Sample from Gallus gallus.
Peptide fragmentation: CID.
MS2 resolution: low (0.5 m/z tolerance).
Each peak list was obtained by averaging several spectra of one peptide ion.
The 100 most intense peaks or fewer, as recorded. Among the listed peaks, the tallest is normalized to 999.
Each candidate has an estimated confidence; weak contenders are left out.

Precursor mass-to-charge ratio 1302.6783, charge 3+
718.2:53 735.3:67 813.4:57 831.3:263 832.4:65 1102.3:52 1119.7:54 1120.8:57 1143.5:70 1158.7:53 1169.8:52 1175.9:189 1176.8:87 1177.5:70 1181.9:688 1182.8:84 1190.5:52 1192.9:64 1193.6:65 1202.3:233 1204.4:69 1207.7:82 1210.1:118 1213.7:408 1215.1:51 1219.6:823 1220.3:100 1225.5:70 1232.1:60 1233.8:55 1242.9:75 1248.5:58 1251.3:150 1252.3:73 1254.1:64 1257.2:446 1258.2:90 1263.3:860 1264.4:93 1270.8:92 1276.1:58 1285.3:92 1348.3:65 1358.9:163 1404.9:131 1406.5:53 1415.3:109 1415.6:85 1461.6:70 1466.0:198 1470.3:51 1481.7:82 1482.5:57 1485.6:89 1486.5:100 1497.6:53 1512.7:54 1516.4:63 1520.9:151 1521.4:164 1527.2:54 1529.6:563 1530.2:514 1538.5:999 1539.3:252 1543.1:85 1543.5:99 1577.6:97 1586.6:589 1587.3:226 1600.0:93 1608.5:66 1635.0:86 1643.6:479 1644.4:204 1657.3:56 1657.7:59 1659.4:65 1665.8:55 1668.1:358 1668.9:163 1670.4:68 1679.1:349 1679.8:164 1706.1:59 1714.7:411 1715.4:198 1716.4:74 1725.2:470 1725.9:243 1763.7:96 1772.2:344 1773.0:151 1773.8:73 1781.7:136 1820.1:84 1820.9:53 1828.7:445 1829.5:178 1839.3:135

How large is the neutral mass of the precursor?
The neutral mass is 3905.013 Da, from (m/z − 1.00728) × 3.

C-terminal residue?
Threonine (T)

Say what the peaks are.
b6-17 718.2
b6 735.3
y8 or b7-17 831.3
y20^2+ 1102.3
y21^2+ 1158.7
b32^3+ 1181.9
b10 1190.5
y22^2+ 1202.3
b33^3+ 1219.6
b34^3+ 1263.3
y25^2+ 1358.9
b12 1404.9
y26^2+ 1415.3
y27^2+ 1466.0
b26^2+ 1481.7
y14 1497.6
y28-18^2+ 1520.9
y28^2+ 1530.2
b27^2+ 1538.5
y29^2+ 1586.6
b28^2+ 1587.3
b29^2+ 1643.6
y30^2+ 1668.1
b30^2+ 1679.1
b31^2+ 1714.7
y31^2+ 1725.2
b32^2+ 1772.2
y32^2+ 1781.7
b33^2+ 1828.7
y33^2+ 1839.3

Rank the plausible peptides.
NDDLNYIQTLLTVSLTLHLLQADEHTLPIAADLMT [very high, 99%]

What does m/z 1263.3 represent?
The annotation at m/z 1263.3 is b34^3+, which stands for the first 34 residues (NDDLNYIQTLLTVSLTLHLLQADEHTLPIAADLM), charge 3+.

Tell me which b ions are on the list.
b6, b10, b12, b26, b27, b28, b29, b30, b31, b32, b33 and b34.

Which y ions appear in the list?
y14, y20, y21, y22, y25, y26, y27, y28, y29, y30, y31, y32 and y33.